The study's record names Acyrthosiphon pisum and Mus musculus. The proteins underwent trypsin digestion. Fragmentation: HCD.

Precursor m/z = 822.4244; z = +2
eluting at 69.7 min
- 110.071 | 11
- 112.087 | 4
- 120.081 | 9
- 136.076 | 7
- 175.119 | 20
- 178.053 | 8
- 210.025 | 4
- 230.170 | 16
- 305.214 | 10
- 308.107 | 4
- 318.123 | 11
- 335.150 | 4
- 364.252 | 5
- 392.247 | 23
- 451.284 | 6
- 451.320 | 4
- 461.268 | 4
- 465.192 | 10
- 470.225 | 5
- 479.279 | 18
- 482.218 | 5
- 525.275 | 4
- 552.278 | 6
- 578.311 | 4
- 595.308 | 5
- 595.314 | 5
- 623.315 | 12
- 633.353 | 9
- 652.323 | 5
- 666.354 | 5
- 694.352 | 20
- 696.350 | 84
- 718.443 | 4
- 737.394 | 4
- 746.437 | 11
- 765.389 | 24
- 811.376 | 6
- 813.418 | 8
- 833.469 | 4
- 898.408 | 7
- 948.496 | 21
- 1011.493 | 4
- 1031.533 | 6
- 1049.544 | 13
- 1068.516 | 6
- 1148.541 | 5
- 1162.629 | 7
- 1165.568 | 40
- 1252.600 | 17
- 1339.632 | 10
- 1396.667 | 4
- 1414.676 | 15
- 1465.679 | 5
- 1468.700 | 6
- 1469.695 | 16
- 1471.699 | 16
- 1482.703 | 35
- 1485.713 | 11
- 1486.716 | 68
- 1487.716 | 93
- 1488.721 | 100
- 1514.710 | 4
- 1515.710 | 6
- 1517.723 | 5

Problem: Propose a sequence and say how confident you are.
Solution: (tmtpro)-SSPGLSDTIFC(cam)R - firm, 99%

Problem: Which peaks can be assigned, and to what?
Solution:
  112.087 immonium R-NH3
  120.081 immonium F
  175.119 y1
  305.214 whole tag
  318.123 y2-NH3
  335.150 y2
  364.252 a1
  392.247 b1
  451.284 a2
  461.268 b2-H2O
  465.192 y3-NH3
  470.225 PGLSD internal
  479.279 b2
  482.218 y3
  595.308 y4
  633.353 b4
  696.350 y5
  718.443 a5
  746.437 b5
  811.376 y6
  813.418 precursor-H2O++
  833.469 b6
  898.408 y7
  948.496 b7
  1011.493 y8
  1031.533 b8-H2O
  1049.544 b8
  1068.516 y9
  1148.541 y10-NH3
  1162.629 b9
  1165.568 y10
  1252.600 y11

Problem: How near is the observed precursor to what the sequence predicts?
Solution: From the calculated m/z, 822.4227, an error of +2.0 ppm follows.

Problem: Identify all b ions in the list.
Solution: b1, b2, b4, b5, b6, b7, b8 and b9.

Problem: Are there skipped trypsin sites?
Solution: None were missed.